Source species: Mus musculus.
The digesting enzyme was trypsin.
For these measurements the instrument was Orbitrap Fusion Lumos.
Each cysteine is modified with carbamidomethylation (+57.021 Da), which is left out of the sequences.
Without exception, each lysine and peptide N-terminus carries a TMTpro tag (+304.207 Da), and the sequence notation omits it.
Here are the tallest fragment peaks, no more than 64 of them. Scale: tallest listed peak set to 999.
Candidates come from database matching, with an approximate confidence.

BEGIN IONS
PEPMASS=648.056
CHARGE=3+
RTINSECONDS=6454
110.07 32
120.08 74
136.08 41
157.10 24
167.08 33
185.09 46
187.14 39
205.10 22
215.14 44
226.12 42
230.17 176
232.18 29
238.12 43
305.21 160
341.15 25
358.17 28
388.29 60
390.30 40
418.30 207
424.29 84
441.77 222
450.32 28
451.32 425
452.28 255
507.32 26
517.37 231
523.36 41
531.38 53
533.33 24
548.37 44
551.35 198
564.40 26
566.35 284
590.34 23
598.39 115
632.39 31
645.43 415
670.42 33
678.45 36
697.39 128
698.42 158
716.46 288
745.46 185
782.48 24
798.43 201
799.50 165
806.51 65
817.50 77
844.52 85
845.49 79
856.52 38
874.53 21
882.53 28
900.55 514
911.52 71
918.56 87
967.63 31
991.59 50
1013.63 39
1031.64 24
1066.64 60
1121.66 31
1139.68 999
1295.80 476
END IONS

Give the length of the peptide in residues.
The peptide is 12 residues long.

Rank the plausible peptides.
IVQATTLLTMDK
Confidence in the match: near certain

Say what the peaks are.
y1 = 451.32, y2 = 566.35, y3 = 697.39, y4 = 798.43, y5 = 911.52, b1 = 418.30, b2 = 517.37, b3 = 645.43, b4 = 716.46, b5 = 817.50, b6 = 918.56, b7 = 1031.64, b5-H2O = 799.50, b6-H2O = 900.55, b7-H2O = 1013.63, a1 = 390.30, internal TL-CO = 187.14, internal TL = 215.14, tag ion = 305.21

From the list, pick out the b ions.
b1, b2, b3, b4, b5, b6 and b7.

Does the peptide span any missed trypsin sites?
Count: 0.

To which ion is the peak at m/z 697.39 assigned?
The signal at m/z 697.39 is annotated y3: the last 3 residues (MDK), charge 1+.

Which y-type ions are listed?
y1, y2, y3, y4 and y5.